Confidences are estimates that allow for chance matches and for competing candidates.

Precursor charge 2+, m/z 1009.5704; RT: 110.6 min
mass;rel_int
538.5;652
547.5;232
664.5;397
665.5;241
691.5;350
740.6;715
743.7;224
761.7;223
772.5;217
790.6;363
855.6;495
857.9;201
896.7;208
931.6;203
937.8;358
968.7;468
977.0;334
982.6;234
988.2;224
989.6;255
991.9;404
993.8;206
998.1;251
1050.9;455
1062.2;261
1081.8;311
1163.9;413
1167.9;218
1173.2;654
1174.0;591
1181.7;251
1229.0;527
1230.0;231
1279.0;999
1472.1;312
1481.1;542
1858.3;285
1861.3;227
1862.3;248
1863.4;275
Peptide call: [+304.2071]-LEGSVFLLDSDSK[+304.2071]
Certainty: near certain, 99%
Next best: n/a
Mods: a TMTpro tag on the N-terminus and a TMTpro tag on K13; Molecular formula: C78[13C]14H150N16[15N]4O29; Calculated mass: 2017.1229 Da; Intensity explained: 56%; Cleavages seen: 8 of 12; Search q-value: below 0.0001; Taxon: Homo sapiens; Residues whose order the peaks leave open: L1-E2, G3-S4, S10-D11, S12-K13
Explained peaks:
y2: 538.5
b2: 547.5
y9++: 664.5
b4: 691.5
y4: 740.6
b5-H2O: 772.5
b5: 790.6
y5: 855.6
b6: 937.8
y6: 968.7
b7: 1050.9
y7: 1081.8
b8: 1163.9
y8: 1229.0
y8 M+1: 1230.0
b9: 1279.0
y11: 1472.1
b11: 1481.1

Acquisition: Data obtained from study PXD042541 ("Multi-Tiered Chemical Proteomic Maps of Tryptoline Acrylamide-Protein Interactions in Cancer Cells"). Organism of origin: Homo sapiens. The study maps protein targets of stereochemically defined, alkyne-tagged tryptoline acrylamide electrophiles (stereoprobes) in human cancer cells. It combines protein-directed and cysteine-directed activity-based protein profiling of compound-treated cells. Each run appears to combine several compound treatments in one multiplexed sample. Sample details: strain: Ramos; material: cells. Peptides were generated by digestion with trypsin. Fragmentation technique: CID. Fragments were measured at unit resolution, so match them within 0.5 m/z.